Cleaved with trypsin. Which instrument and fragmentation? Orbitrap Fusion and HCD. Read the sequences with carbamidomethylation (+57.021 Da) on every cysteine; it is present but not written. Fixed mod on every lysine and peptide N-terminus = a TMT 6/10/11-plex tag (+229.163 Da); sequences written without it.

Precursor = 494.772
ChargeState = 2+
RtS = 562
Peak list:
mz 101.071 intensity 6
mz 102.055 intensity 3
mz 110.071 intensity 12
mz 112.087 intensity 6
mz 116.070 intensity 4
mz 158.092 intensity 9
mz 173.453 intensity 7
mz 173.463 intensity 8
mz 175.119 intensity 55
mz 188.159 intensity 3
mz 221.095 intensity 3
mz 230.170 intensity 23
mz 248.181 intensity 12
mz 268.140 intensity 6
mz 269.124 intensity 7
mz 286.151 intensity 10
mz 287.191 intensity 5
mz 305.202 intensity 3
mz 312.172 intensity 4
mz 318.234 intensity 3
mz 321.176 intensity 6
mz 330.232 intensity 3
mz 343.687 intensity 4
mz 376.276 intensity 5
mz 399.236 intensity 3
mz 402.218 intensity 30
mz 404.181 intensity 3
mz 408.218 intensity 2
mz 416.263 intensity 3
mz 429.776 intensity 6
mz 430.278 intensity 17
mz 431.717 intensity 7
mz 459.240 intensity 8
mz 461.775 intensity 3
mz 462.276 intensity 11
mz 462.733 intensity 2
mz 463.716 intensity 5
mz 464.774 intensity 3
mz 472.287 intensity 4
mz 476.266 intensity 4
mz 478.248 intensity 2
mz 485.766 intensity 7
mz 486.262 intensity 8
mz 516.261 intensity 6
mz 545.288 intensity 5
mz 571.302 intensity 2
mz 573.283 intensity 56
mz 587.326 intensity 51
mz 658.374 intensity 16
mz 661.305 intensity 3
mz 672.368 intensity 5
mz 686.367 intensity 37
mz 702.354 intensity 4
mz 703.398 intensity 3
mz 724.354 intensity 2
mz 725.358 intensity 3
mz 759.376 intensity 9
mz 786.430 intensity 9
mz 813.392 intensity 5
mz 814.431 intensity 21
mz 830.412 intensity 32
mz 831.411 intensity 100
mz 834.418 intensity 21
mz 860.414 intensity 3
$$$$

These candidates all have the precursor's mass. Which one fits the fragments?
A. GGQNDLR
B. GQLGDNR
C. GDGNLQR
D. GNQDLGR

Answer: C

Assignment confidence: 99%
Fragment assignments: Imm-Q = 101.07, Imm-R-NH3 = 112.09, y1-NH3 = 158.09, y1 = 175.12, cleaved tag = 230.17, y2-NH3 = 286.15, b1 = 287.19, y3-NH3 = 399.24, b2 = 402.22, y3 = 416.26, b3 = 459.24, precursor-H2O++ = 485.77, precursor-NH3++ = 486.26, a4 = 545.29, b4 = 573.28, y5 = 587.33, a5 = 658.37, b5 = 686.37, y6 = 702.35, a6 = 786.43, b6 = 814.43